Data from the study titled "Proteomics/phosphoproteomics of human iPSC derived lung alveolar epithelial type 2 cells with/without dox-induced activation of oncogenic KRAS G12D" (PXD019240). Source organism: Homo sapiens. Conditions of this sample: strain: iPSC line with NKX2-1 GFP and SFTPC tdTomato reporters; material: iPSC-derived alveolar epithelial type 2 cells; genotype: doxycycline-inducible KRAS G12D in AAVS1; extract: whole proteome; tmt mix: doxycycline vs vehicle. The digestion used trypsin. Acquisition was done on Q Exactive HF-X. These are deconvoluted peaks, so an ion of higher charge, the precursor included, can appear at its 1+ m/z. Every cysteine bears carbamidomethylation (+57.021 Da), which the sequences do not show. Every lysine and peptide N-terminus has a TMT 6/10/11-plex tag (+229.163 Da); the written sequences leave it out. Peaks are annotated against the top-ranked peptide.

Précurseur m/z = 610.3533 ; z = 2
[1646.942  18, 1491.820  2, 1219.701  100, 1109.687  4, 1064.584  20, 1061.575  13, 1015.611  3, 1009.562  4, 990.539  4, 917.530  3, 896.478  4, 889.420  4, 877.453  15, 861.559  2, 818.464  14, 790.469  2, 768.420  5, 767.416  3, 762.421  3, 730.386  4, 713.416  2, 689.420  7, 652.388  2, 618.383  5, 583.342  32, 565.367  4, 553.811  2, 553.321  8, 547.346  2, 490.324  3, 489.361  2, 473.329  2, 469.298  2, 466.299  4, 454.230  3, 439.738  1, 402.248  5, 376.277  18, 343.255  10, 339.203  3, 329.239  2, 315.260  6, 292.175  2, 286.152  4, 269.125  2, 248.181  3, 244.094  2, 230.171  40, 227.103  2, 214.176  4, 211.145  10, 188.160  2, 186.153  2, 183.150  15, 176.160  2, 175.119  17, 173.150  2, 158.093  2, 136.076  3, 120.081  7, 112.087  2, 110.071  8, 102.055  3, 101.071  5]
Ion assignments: prec+ 1219.701, intact tag 230.171, y1+ 175.119, y8+ 877.453, b6+ 818.464, b1+ 343.255, immonium F 120.081, b5+ 689.420, a1+ 315.260, y3+ 402.248, b4+ 618.383, immonium Q 101.071, y7+ 730.386, y2-NH3+ 286.152, b7+ 917.530, immonium E 102.055, b2+ 490.324, y1-NH3+ 158.093, immonium R-NH3 112.087, a6+ 790.469, b3+ 547.346
Putative peptide: LFGAAEVQR (99%)
Calculated monoisotopic mass: 1218.6924 Da
Explained intensity: 53%
Precursor neutral mass: 1218.692 Da
Stretches of unproven order: none